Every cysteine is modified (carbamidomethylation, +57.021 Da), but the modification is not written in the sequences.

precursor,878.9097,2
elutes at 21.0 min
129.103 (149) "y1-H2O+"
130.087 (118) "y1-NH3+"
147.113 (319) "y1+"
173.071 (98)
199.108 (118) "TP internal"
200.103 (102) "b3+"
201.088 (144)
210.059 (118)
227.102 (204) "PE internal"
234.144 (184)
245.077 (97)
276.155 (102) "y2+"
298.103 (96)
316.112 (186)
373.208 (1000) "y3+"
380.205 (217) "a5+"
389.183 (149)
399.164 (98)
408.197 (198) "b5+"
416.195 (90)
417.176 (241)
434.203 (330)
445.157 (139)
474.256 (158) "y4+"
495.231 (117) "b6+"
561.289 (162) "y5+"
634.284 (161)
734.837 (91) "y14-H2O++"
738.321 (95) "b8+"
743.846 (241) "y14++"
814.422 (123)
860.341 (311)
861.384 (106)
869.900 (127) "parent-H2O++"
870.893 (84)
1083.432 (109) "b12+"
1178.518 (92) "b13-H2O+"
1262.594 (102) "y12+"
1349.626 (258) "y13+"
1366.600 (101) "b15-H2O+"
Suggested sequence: AAGAHSNENGSSISTPEK 99%
Calculated mass: 1755.8024 Da | Precursor mass error: +1.4 ppm | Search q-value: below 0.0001 | Source protein: Trimeric intracellular cation channel type 1B.1 (tric-1B.1, Q9NA75) | Residues: 275-292

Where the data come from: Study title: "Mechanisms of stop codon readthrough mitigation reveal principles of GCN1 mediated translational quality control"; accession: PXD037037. Species in the dataset: Caenorhabditis elegans and Homo sapiens. Digest: trypsin. Instrument = Q Exactive HF; fragmentation = HCD.